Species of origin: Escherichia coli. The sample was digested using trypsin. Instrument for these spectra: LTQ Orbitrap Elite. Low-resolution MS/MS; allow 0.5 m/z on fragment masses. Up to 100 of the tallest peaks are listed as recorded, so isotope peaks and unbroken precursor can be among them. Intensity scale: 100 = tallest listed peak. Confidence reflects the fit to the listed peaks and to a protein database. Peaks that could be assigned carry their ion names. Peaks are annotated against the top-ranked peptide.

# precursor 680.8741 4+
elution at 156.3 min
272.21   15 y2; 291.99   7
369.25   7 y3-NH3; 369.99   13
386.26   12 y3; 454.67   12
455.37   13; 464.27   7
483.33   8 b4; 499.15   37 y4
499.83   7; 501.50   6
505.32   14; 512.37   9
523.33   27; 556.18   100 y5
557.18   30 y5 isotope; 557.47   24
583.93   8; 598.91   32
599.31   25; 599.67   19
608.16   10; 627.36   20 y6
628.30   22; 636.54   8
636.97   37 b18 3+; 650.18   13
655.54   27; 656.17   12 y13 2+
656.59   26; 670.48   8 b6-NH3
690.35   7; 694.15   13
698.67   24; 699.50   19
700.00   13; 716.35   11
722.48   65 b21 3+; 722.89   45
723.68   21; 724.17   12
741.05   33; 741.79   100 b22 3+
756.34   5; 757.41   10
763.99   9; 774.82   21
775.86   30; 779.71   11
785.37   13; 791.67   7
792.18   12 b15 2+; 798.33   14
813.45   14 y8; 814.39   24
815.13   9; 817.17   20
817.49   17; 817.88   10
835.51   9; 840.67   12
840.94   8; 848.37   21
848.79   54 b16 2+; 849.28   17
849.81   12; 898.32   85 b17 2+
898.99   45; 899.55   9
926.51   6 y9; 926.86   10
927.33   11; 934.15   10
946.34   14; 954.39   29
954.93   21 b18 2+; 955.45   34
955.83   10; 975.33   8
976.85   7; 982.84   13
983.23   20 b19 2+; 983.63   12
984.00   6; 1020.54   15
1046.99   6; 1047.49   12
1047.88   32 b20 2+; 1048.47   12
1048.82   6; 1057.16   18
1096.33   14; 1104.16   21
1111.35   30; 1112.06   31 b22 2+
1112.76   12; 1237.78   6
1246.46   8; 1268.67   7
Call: LLKQGFELDATHGTAIVLGEAGINPR
Estimated confidence: 0.99
Close rivals: -
Elemental formula: C121H198N34O37
Theoretical neutral mass: 2719.4657 Da
Mass error: +0.6 ppm
Matched intensity: 38%
Bonds covered: 12 of 25
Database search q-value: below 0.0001
From protein: Carbamoyl phosphate synthase large chain (carB, P63737)
Taxon: Escherichia coli
Observed mass: 2719.467 Da